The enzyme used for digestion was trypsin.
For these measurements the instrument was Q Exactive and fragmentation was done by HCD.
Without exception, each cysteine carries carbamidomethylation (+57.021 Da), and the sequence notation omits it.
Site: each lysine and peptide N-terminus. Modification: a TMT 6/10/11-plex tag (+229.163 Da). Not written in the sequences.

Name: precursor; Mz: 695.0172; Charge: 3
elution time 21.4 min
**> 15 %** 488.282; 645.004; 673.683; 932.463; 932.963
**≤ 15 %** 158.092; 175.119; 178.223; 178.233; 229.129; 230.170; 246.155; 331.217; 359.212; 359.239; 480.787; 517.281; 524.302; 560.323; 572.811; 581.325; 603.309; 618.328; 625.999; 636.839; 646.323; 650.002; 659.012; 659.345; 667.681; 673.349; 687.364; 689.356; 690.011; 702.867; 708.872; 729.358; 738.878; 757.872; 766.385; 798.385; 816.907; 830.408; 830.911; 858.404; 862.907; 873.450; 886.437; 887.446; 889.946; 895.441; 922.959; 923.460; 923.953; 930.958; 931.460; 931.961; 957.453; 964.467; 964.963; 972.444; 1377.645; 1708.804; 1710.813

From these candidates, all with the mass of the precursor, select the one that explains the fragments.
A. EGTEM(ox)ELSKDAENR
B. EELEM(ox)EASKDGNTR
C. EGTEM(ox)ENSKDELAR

It is C, EGTEM(ox)ENSKDELAR. Matched b and y ion counts: 6 for A, 4 for B and 13 for C.

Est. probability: 99%
Identified fragments:
175.119,y1
246.155,y2
359.239,y3
488.282,y4
603.309,y5
480.787,y6^2+
524.302,y7^2+
581.325,y8^2+
359.212,b1
517.281,b3
646.323,b4
798.385,b10^2+
862.907,b11^2+
158.092,y1-17
229.129,y2-17
572.811,y8-17^2+
636.839,y9-18^2+
729.358,b5-64
858.404,b6-64
972.444,b7-64
331.217,a1
618.328,a4
673.683,parent-64^3+
230.170,whole tag